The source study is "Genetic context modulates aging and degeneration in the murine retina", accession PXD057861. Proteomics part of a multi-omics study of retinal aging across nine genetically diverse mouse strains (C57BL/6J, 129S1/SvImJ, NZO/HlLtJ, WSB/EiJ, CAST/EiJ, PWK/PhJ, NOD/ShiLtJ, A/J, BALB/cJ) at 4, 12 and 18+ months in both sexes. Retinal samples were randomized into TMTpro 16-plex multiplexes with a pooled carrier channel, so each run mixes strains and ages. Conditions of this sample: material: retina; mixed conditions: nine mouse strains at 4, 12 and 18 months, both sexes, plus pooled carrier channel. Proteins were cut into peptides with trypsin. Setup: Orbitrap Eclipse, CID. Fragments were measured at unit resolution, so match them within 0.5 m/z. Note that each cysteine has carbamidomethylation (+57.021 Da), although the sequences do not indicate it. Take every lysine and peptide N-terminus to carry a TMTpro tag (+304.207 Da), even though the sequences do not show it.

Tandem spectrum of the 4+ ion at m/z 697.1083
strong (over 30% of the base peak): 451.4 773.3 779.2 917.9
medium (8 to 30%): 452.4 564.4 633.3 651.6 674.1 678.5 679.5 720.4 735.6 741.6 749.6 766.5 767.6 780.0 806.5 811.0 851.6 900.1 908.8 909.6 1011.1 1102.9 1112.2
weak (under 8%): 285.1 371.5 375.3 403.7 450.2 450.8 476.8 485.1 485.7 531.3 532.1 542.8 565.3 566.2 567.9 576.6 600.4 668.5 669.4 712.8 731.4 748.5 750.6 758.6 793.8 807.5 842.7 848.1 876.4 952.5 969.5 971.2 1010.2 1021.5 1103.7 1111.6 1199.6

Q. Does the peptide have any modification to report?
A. No, none to report.

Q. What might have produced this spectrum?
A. LLFAGYDDFNCNVWDSLK [99%]

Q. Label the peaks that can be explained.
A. 451.4 y1 | 452.4 y1 M+1 | 476.8 y5²⁺ | 531.3 b2 | 564.4 y2 | 651.6 y3 | 674.1 b9²⁺ | 678.5 b3 | 720.4 y9²⁺ | 748.5 y4-H2O | 749.6 b4 | 750.6 b4 M+1 | 766.5 y4 | 806.5 b5 | 807.5 b5 M+1 | 811.0 b11²⁺ | 851.6 y11²⁺ | 900.1 y12-H2O²⁺ | 908.8 y12²⁺ or b13-H2O²⁺ | 917.9 b13²⁺ | 952.5 y5 | 969.5 b6 | 1111.6 b16²⁺ | 1199.6 b8

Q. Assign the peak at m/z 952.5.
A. m/z 952.5 is assigned as y5, that is, the last 5 residues (WDSLK), charge 1+.

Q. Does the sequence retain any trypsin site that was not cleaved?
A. It has none.

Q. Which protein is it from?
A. Guanine nucleotide-binding protein G(I)/G(S)/G(T) subunit beta-3 (Gnb3, Q61011), residues 284 to 301.